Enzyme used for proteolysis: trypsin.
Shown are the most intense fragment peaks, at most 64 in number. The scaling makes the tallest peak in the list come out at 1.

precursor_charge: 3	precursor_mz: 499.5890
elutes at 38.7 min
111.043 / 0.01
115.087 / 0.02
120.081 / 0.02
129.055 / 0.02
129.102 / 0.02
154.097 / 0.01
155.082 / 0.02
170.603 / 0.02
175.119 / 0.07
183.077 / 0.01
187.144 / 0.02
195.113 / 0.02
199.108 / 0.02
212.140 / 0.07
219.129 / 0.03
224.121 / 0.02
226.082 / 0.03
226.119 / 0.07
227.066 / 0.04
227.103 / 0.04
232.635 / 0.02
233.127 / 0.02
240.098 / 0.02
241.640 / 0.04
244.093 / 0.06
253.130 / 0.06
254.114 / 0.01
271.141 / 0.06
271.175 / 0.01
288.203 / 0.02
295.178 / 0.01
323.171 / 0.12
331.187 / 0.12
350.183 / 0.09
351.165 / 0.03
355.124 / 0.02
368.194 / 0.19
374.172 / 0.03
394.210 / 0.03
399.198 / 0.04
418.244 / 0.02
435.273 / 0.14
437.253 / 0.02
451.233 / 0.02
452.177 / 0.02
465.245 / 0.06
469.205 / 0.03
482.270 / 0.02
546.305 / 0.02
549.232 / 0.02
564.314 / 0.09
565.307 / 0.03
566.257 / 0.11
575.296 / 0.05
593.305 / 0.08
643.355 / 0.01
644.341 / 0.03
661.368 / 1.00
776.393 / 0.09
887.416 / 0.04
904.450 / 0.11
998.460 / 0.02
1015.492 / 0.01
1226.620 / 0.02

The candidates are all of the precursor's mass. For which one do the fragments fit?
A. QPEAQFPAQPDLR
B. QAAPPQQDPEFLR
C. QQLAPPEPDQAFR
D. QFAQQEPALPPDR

Answer: B
Match counts for b and y ions: 3 for A, 13 for B, 1 for C and 1 for D.

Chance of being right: 99%
Interpreted peaks:
| m/z | ion |
|---|---|
| 175.12 | y1+ |
| 288.20 | y2+ |
| 435.27 | y3+ |
| 564.31 | y4+ |
| 661.37 | y5+ |
| 331.19 | y5++ |
| 776.39 | y6+ |
| 904.45 | y7+ |
| 1226.62 | y10+ |
| 271.14 | b3+ |
| 368.19 | b4+ |
| 465.25 | b5+ |
| 593.31 | b6+ |
| 271.18 | y2-NH3+ |
| 418.24 | y3-NH3+ |
| 546.31 | y4-H2O+ |
| 643.36 | y5-H2O+ |
| 644.34 | y5-NH3+ |
| 1015.49 | y8-NH3+ |
| 183.08 | b2-NH3+ |
| 253.13 | b3-H2O+ |
| 254.11 | b3-NH3+ |
| 350.18 | b4-H2O+ |
| 351.17 | b4-NH3+ |
| 575.30 | b6-H2O+ |
| 437.25 | a5+ |
| 565.31 | a6+ |
| 195.11 | int PP |
| 199.11 | int PE-CO |
| 226.12 | int PQ |
| 227.10 | int PE |
| 244.09 | int QD |
| 323.17 | int PPQ |
| 374.17 | int PEF |
| 394.21 | int APPQ |
| 451.23 | int PPQQ |
| 469.21 | int PQQD |
| 566.26 | int PPQQD |
| 120.08 | immonium F |